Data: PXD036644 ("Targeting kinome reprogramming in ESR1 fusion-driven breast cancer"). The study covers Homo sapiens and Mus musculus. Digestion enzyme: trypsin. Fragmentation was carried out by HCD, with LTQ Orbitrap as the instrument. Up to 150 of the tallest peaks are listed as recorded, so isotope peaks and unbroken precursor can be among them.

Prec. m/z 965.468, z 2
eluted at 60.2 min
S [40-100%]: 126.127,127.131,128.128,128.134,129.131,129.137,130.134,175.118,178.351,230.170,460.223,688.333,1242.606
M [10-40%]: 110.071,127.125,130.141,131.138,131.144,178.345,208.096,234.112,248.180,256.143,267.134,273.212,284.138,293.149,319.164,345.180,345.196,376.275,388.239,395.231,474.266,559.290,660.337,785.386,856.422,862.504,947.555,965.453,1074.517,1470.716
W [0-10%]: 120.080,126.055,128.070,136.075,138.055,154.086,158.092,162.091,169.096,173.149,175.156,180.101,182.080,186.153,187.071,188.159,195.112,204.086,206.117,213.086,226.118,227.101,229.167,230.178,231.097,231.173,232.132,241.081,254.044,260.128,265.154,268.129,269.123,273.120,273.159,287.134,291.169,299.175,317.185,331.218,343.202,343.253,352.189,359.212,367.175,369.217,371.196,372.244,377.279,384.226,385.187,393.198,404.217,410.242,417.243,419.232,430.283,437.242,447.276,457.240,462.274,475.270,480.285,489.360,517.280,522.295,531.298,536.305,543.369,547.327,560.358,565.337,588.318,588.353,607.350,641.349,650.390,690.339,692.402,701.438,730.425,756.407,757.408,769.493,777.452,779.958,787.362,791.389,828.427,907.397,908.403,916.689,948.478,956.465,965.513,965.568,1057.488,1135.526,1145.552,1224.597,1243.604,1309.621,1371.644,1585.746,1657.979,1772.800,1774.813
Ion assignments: 126.127: reporter ion; 127.125: reporter ion; 127.131: reporter ion; 128.128: reporter ion; 128.134: reporter ion; 129.131: reporter ion; 129.137: reporter ion; 130.134: reporter ion; 130.141: reporter ion; 131.138: reporter ion; 131.144: reporter ion; 158.092: y(1)-NH3; 175.118: y(1); 230.170: cleaved tag; 231.173: cleaved tag iso1; 287.134: y(2)-NH3; 345.196: b(1); 367.175: internal PWT-H2O; 385.187: internal PWT; 417.243: y(3); 457.240: y(4)-NH3; 460.223: b(2); 474.266: y(4); 475.270: y(4) iso1; 531.298: a(3); 559.290: b(3); 660.337: a(4); 688.333: b(4); 690.339: y(6); 785.386: b(5); 791.389: y(7); 828.427: a(6); 856.422: b(6); 956.465: precursor-H2O(2+); 1057.488: y(9)-NH3; 1074.517: y(9); 1145.552: y(10); 1224.597: y(11)-H2O; 1242.606: y(11); 1243.604: y(11) iso1; 1309.621: b(10)-H2O; 1371.644: y(12); 1470.716: y(13); 1585.746: y(14)
Candidates:
1. (tmt)-DDVEPAPWTSEGIER | secure
Modifications: a TMT 6/10/11-plex tag on the N-terminus | Theoretical neutral mass: 1928.9319 Da | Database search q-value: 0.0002 | Precursor neutral mass: 1928.921 Da